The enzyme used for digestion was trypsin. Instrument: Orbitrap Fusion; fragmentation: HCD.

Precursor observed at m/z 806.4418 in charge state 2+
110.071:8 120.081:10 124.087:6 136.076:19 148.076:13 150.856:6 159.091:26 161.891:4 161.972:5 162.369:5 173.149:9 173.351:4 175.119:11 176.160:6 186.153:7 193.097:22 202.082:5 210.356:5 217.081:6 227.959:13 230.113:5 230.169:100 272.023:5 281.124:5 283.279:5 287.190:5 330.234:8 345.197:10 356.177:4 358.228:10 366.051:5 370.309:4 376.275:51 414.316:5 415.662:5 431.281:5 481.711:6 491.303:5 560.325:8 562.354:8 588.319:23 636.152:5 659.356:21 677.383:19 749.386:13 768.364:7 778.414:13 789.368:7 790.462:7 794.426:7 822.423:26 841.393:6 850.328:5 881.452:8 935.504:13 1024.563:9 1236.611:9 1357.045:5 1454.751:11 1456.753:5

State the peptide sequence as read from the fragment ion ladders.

A precursor at m/z 806.4418 with charge 2+ means a neutral mass of 1610.869 Da.

y ladder as read from the C-terminus, with water plus a proton (19.018) as the base:
y1 376.275: +357.257 = K(+229.16)
y2 491.303: +115.028 = D
y3 677.383: +186.080 = W
y4 790.462: +113.079 = L/I
y6 1024.563: +234.101 = possibly A + Y, or F + S, or H + P
Subtracting the last y ion from MH+: 587.31 = a gap (residues unknown)

b fragments, read from the N-terminus, starting with one proton (1.007):
b1 287.190: +286.183 = G with the terminal +229.16
b2 358.228: +71.038 = A
b4 588.319: +230.091 = possibly E + T, or M + V
b5 659.356: +71.037 = A
b6 822.423: +163.067 = Y
b7 935.504: +113.081 = L/I
b9 1236.611: +301.107 = possibly D + W
Subtract the last b ion from the whole peptide (MH+, less water): 357.25 = K(+229.16)

Sequence with mass gaps: [TMT6plex]-GA(230.091 Da)AYLWDK[TMT6plex]. L stands for leucine or isoleucine, which have the same mass.

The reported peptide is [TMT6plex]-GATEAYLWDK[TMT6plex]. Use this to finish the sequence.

230.091: TE, 230.090 by calculation
Peptide mass: 1610.871 Da (calculated).

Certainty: 0.99
Annotation: 136.076: immonium Y | 159.091: immonium W | 230.169: intact tag | 287.190: b1 | 330.234: a2 | 358.228: b2 | 376.275: y1 | 431.281: a3 | 491.303: y2 | 560.325: a4 | 588.319: b4 | 659.356: b5 | 677.383: y3 | 790.462: y4 | 794.426: a6 | 822.423: b6 | 935.504: b7 | 1024.563: y6 | 1236.611: b9